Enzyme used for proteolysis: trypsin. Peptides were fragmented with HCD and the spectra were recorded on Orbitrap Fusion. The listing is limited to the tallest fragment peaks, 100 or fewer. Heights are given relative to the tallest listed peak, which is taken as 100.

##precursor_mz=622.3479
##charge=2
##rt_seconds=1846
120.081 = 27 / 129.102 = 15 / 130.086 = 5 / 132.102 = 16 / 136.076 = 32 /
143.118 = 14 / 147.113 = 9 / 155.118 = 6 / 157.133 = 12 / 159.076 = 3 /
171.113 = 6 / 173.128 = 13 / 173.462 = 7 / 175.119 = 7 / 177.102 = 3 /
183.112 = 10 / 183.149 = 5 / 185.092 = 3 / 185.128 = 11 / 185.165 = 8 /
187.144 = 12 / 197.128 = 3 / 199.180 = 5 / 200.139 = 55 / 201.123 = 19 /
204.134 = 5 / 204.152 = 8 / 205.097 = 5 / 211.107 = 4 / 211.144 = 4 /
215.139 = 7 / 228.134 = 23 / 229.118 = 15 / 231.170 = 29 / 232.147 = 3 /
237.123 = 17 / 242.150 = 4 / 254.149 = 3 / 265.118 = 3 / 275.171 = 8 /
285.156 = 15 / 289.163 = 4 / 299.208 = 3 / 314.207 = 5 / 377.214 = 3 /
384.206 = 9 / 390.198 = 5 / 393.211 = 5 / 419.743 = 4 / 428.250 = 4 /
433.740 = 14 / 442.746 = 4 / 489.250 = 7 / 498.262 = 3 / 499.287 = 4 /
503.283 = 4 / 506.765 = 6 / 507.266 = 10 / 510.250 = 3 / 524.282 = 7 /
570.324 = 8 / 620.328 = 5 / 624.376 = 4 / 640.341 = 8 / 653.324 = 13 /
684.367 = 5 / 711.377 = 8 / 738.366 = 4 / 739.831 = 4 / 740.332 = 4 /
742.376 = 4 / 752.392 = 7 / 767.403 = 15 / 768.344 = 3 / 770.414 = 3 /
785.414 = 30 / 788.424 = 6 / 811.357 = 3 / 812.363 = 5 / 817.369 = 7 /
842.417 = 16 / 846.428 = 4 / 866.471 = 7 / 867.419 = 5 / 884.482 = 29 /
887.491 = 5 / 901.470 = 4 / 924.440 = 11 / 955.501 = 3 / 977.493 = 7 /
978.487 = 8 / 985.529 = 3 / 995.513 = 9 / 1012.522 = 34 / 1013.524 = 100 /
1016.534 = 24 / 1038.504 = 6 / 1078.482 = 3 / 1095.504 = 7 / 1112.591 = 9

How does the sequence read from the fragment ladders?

Neutral precursor mass: 1242.681 Da, from m/z 622.3479 at charge 2+.

b ladder, read from the N-terminal end, beginning with a proton (1.007):
b2 200.139: +199.132 = a mass that would fit A + K
b3 299.208: +99.069 = V
b4 428.250: +129.042 = E
b5 499.287: +71.037 = A
b6 570.324: +71.037 = A
b(n) 684.367: +114.043 = a gap consistent with N, or G + G
b(n) 785.414: +101.047 = T
b(n) 884.482: +99.068 = V
b(n) 1013.524: +129.042 = E
b(n) 1112.591: +99.067 = V
The whole peptide (MH+ - H2O) lies 113.09 above the last b ion, matching L/I

So far the sequence reads [199.132 Da]VEAA[114.043 Da]TVEVL, with masses in place of the unread parts. Read L as L or I.

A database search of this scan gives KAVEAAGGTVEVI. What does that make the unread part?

Gap 199.132 -> KA (199.132)
Gap 114.043 -> GG (114.043)
Whole peptide: calculated 1242.682 Da, measured 1242.681.

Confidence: almost certain
What each peak is: y1 = 132.102, b2-NH3 = 183.112, b2 = 200.139, y2 = 231.170, b3 = 299.208, b9-H2O^2 = 384.206, b9^2 = 393.211, b4 = 428.250, b10-H2O^2 = 433.740, b10^2 = 442.746, b11-H2O^2 = 498.262, b5 = 499.287, b11^2 = 507.266, b6 = 570.324, b8 = 684.367, b9-H2O = 767.403, b9 = 785.414, b10-H2O = 866.471, b10 = 884.482, a11 = 985.529, b11-H2O = 995.513, b11 = 1013.524, b12 = 1112.591